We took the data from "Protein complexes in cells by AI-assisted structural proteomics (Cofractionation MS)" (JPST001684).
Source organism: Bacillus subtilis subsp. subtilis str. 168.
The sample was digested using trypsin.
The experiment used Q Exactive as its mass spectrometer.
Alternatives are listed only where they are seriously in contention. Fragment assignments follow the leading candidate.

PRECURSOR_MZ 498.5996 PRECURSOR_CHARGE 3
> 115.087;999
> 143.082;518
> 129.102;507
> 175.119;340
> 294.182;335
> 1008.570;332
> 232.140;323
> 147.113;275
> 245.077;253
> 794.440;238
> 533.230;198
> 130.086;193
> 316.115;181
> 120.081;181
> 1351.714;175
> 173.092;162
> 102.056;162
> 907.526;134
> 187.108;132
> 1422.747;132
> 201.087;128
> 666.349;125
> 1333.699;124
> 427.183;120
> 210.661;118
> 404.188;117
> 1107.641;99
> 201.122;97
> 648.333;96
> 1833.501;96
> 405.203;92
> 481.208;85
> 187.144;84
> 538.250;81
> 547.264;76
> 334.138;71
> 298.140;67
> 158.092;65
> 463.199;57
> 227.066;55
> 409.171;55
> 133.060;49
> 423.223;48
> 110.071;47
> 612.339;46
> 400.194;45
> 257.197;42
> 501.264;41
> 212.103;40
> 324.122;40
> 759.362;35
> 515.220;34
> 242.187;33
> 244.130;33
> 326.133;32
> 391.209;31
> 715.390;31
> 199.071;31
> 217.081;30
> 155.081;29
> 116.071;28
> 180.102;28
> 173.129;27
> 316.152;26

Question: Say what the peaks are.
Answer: imm(E) 102.056, a2 115.087, imm(F) 120.081, y1-H2O 129.102, y1-NH3 130.086, b2 143.082, y1 147.113, internal AE-CO 173.092, internal VT-CO 173.129, internal AE 201.087, internal VT 201.122, internal ED-CO 217.081, internal ED-H2O 227.066, internal IK 242.187, a3 244.130, internal ED 245.077, internal KK 257.197, y2 294.182, internal DVT-H2O 298.140, internal AED 316.115, internal DVT 316.152, y3 423.223, internal KKDE 501.264, y4 538.250, y5-H2O 648.333, y5 666.349, y6 794.440, y7 907.526, y8 1008.570, y9 1107.641, y11-H2O 1333.699, y11 1351.714, y12 1422.747

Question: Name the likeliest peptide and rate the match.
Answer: AAEDVTIKKDEFK
Probability correct: 99%
Not ruled out: none